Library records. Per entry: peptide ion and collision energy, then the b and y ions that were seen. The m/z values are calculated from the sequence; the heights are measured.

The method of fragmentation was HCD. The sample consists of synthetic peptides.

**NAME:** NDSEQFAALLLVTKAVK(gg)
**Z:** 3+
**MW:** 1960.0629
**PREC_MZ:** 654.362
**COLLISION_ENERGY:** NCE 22
M/Z,RA,Ion
230.077,0.560,b2+
261.156,0.690,y1+
317.109,0.070,b3+
360.224,0.130,y2+
380.240,0.050,y6++
431.261,0.100,y3+
436.782,0.130,y7++
446.152,0.070,b4+
493.324,0.090,y8++
549.866,0.050,y9++
559.356,0.180,y4+
574.210,0.050,b5+
585.384,0.050,y10++
620.903,0.090,y11++
660.404,0.560,y5+
694.437,0.190,y12++
721.279,0.030,b6+
758.466,0.220,y13++
759.472,0.770,y6+
765.912,0.030,b14++
801.430,0.250,b15++
822.988,0.270,y14++
850.965,0.150,b16++
863.353,0.180,b8+
866.504,1.000,y15++
872.556,0.500,y7+
924.017,0.190,y16++
976.437,0.290,b9+
985.640,0.130,y8+
1089.521,0.260,b10+
1098.724,0.020,y9+
1169.762,0.020,y10+
1202.605,0.060,b11+
1301.674,0.020,b12+

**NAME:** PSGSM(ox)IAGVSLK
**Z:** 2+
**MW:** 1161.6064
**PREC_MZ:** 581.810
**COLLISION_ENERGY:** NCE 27
M/Z,RA,Ion
147.113,0.390,y1+
185.092,0.620,b2+
242.114,0.130,b3+
260.197,0.180,y2+
329.146,0.160,b4+
347.229,0.490,y3+
417.741,0.030,y8++
446.297,0.030,y4+
461.257,0.060,y9++
476.181,0.170,b5+
489.768,0.030,y10++
503.319,0.390,y5+
533.284,0.230,y11++
574.356,0.580,y6+
589.265,0.250,b6+
660.302,0.180,b7+
687.440,0.340,y7+
717.324,0.090,b8+
816.392,0.220,b9+
834.475,0.190,y8+
903.424,0.180,b10+
921.507,0.170,y9+
978.529,0.990,y10+
1016.508,0.090,b11+
1065.561,1.000,y11+

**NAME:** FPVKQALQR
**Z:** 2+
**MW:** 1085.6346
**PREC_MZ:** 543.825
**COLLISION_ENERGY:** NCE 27
M/Z,RA,Ion
175.119,0.083,y1+
245.128,0.208,b2+
344.197,0.125,b3+
372.230,0.083,y6++
421.764,0.125,y7++
470.290,1.000,y8++
472.292,0.083,b4+
487.299,0.125,y4+
615.357,0.333,y5+
743.452,0.292,y6+
842.521,0.250,y7+

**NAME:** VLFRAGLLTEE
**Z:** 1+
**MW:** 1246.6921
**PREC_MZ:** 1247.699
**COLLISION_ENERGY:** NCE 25
M/Z,RA,Ion
516.329,0.330,b4+
587.366,0.130,b5+
732.377,0.080,y7+
757.472,0.070,b7+
870.556,0.110,b8+
971.604,0.120,b9+
1035.547,0.070,y9+
1100.646,1.000,b10+

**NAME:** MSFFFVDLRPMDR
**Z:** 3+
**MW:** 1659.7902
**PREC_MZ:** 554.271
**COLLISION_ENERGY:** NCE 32
M/Z,RA,Ion
175.119,0.270,y1+
219.080,0.150,b2+
366.148,0.060,b3+
394.216,0.910,y6++
451.729,0.120,y7++
501.263,0.220,y8++
518.239,0.100,y4+
574.798,0.570,y9++
648.332,0.670,y10++
721.866,0.800,y11++
765.382,1.000,y12++
787.424,0.040,y6+

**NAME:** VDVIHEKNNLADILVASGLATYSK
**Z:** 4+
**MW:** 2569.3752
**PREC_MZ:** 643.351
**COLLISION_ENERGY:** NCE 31
M/Z,RA,Ion
147.113,0.090,y1+
199.108,0.020,y3++
215.103,0.040,b2+
234.145,0.140,y2+
314.171,0.110,b3+
341.692,0.040,y6++
397.208,0.170,y3+
413.719,0.030,y8++
427.255,0.040,b4+
450.233,0.030,b12+++
498.256,0.250,y4+
564.314,0.040,b5+
569.293,0.510,y5+
581.814,0.080,b10++
582.325,0.060,b16+++
617.333,0.120,b11++
630.342,0.030,b18+++
674.846,0.710,b12++
682.377,0.200,y6+
693.357,0.060,b6+
731.388,1.000,b13++
739.398,0.440,y7+
787.930,0.530,b14++
818.451,0.020,y16++
821.452,0.040,b7+
824.443,0.030,y23+++
826.430,0.520,y8+
837.465,0.140,b15++
872.983,0.030,b16++
897.468,0.450,y9+
916.499,0.030,b17++
945.010,0.030,b18++
996.536,0.110,y10+
1049.537,0.030,b9+
1087.594,0.020,b21++
1162.621,0.040,b10+
1233.659,0.030,b11+
1348.686,0.030,b12+

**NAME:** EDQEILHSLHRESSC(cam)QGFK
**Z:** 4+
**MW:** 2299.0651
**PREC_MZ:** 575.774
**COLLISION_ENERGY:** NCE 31
M/Z,RA,Ion
147.113,0.246,y1+
245.077,0.058,b2+
294.181,0.058,y2+
351.203,0.101,y3+
373.135,0.058,b3+
412.524,0.029,y10+++
524.916,0.739,y13+++
525.590,0.362,b13+++
549.753,0.101,y9++
562.611,0.667,y14+++
600.305,0.464,y15+++
618.283,0.246,y10++
643.320,0.493,y16+++
674.825,0.217,y11++
686.006,0.072,y17+++
718.341,1.000,y12++
724.348,0.159,y18+++
726.324,0.014,y6+
786.870,0.609,y13++
787.882,0.203,b13++
813.356,0.029,y7+
831.398,0.029,b14++
843.412,0.319,y14++
899.954,0.072,y15++
942.399,0.043,y8+
964.476,0.029,y16++

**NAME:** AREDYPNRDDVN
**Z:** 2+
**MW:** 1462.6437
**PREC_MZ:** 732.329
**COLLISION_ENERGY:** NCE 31
M/Z,RA,Ion
472.215,0.100,b4+
559.255,0.030,b9++
616.768,0.130,b10++
635.278,0.020,b5+
666.302,0.020,b11++
732.327,1.000,y6+
829.380,0.020,y7+
992.443,0.050,y8+

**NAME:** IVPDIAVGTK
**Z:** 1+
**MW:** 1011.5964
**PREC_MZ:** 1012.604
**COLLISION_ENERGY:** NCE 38
M/Z,RA,Ion
147.113,0.457,y1+
213.160,0.261,b2+
248.160,0.304,y2+
305.182,1.000,y3+
404.250,0.848,y4+
425.239,0.152,b4+
475.287,0.565,y5+
588.372,0.283,y6+
609.361,0.152,b6+
800.451,0.565,y8+